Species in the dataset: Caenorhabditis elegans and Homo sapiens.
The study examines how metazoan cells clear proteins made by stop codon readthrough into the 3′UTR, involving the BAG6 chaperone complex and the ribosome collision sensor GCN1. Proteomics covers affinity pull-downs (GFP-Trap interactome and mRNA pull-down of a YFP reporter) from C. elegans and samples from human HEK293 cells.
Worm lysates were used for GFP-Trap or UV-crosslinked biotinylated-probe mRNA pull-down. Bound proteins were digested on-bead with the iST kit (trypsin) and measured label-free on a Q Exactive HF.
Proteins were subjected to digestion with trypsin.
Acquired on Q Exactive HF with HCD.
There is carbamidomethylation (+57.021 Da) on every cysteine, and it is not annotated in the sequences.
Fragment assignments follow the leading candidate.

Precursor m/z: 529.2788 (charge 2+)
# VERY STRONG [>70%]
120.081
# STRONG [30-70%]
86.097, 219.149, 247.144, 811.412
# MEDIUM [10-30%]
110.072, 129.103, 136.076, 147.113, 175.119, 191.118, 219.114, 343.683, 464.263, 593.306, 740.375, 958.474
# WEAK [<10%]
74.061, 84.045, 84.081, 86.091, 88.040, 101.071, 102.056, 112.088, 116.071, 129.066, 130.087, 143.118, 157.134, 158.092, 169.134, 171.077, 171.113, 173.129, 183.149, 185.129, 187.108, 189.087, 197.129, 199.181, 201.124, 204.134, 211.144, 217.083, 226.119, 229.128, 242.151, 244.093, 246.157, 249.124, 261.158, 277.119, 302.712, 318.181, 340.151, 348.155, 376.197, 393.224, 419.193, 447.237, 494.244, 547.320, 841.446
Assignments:
ion	m/z
y1 +R	175.119
y2 +A	246.157
y3 +F	393.224
y4 +A	464.263
y5 +E	593.306
y6 +F	740.375
y7 +A	811.412
y8 +F	958.474
b2 +VF	247.144
b3 +A	318.181
y1-17	158.092
y2-17	229.128
y3-17	376.197
b4-18	447.237
a2	219.149
FA-28 internal	191.118
FA internal	219.114
FE-28 internal	249.124
FE internal	277.119
AFE internal	348.155
AFEA internal	419.193
imm. E-18	84.045
imm. E	102.056
imm. R-17	112.088
imm. F	120.081
ID: VFAFEAFAR
Confidence: very strong, 99%
Molecular formula: C52H72N12O12
Theoretical neutral mass: 1056.5393 Da
Share of listed intensity explained: 64%
Backbone bonds with an ion: 8 of 8
Protein: Alpha-1,3/1,6-mannosyltransferase ALG2 (algn-2, Q19265)
Measured neutral mass: 1056.543 Da
Order not fixed by the main ion series: none